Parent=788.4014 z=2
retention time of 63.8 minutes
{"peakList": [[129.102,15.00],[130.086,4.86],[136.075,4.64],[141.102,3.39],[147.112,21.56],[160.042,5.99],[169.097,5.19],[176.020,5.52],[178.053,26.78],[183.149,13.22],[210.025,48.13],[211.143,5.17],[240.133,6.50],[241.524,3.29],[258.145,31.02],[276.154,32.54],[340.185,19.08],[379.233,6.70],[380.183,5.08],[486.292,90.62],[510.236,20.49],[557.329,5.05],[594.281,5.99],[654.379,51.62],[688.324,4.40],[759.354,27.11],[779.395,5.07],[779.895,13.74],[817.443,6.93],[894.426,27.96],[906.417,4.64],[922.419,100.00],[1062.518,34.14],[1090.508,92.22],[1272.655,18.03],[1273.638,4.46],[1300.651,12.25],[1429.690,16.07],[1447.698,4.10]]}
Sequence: unassigned
Measured neutral mass: 1574.788 Da

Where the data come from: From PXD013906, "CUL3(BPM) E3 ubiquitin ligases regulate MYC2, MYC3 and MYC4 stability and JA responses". The biological material was derived from Arabidopsis thaliana. The sample: material: seedlings; genotype: 35S:GFP-BPM6 overexpression; extract: co-immunoprecipitation. The protease here was trypsin. MS instrument: Q Exactive.